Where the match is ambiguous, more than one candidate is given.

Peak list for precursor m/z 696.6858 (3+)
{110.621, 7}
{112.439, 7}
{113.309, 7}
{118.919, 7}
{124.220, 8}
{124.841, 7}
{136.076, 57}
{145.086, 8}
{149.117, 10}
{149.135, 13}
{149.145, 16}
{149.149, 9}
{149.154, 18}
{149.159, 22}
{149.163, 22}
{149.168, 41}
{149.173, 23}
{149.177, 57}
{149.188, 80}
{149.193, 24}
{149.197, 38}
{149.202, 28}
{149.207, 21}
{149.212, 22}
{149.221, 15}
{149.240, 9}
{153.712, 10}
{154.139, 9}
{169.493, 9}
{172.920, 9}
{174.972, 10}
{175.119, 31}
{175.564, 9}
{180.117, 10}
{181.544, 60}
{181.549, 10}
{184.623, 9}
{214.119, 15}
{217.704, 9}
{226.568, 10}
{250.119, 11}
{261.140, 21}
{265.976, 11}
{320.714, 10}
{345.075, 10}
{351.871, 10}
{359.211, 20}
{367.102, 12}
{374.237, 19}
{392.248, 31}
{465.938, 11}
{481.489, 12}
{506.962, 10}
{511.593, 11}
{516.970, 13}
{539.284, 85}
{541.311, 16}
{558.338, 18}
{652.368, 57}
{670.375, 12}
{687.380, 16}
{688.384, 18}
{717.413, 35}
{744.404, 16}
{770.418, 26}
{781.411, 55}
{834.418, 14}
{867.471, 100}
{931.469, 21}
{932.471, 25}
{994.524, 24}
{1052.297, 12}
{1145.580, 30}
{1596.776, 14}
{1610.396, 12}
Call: (tmtpro)-SM(ox)LEVNYPM(ox)ENGIVR, probability 99%
Modified residues: a TMTpro tag on the N-terminus, oxidation on M2 and oxidation on M9; Molecular formula: C83[13C]7H147N21[15N]2O29S2; Explained intensity: 38%; Bonds covered: 10 of 14; Order not fixed by the main ion series: V5-N6, N11-V14
Ion assignments: y1 at 175.119, y5 at 558.338, y6 at 687.380, y7 at 834.418, y8 at 931.469, b1 at 392.248, b2 at 539.284, b3 at 652.368, b4 at 781.411, b6 at 994.524, y5-17 at 541.311, y7-64 at 770.418, y8-64 at 867.471, b4-64 at 717.413, Y immonium at 136.076, y8 iso1 at 932.471

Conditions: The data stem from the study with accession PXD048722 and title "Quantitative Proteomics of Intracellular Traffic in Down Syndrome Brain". The material is from Mus musculus. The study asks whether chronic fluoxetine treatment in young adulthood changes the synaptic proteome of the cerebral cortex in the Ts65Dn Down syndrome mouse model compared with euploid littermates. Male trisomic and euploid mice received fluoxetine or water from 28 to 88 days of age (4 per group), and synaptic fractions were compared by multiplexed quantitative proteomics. Experimental condition: strain: Ts65Dn x B6C3F1 offspring; material: cerebral cortex synaptic fraction; extract: Triton-insoluble synaptic fraction. The proteins were cleaved with trypsin. Acquisition was done on Orbitrap Fusion.